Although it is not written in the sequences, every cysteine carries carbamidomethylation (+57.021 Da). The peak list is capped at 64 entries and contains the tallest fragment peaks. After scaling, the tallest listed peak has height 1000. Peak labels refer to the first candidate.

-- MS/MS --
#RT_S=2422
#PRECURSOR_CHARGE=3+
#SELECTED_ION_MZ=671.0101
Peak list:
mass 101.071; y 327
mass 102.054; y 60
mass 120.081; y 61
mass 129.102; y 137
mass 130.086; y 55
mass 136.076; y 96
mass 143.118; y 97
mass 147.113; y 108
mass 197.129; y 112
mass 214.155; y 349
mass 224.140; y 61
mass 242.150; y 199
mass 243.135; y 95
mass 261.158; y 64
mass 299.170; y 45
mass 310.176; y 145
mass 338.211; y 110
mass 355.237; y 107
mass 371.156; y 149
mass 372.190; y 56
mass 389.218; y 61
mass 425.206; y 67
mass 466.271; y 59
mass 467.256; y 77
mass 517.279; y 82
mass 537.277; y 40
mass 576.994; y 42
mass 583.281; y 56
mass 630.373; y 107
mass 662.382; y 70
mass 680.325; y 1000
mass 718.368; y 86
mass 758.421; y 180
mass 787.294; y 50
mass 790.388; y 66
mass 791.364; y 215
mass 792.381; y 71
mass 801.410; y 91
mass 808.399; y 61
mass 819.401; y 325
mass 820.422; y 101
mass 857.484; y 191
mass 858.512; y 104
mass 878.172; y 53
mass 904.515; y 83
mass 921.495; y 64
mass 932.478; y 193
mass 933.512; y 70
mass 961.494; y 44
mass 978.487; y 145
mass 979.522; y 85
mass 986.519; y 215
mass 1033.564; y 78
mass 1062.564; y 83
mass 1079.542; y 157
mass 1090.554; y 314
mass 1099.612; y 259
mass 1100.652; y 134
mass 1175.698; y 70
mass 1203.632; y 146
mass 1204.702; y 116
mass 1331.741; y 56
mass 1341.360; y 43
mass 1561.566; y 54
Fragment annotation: 147.113 -> y1 +K; 310.176 -> y2 +Y; 425.206 -> y3 +D; 583.281 -> y5 +GT; 680.325 -> y6 +P; 808.399 -> y7 +Q; 978.487 -> y9 +GL; 1079.542 -> y10 +T; 819.401 -> b7; 932.478 -> b8 +I; 517.279 -> b9^2 +T; 1090.554 -> b10 +G; 1203.632 -> b11 +L; 129.102 -> y1-18; 130.086 -> y1-17; 790.388 -> y7-18; 791.364 -> y7-17; 537.277 -> b5-18; 1062.564 -> a10; 214.155 -> internal LQ-28; 242.150 -> internal LQ; 299.170 -> internal GLQ; 371.156 -> internal PGTD; 101.071 -> Imm-Q; 136.076 -> Imm-Y
Putative peptide: PDVRSYTITGLQPGTDYK (prob. 99%)
PTMs: none
Monoisotopic mass: 2010.0058 Da
Precursor mass error: +1.3 ppm
Explained intensity: 56%
Protein match: Fibronectin (FN1, P02751)
Position in protein: 1954-1971

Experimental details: The sample under study is from Homo sapiens. Proteins were subjected to digestion with trypsin. Which fragmentation method? HCD.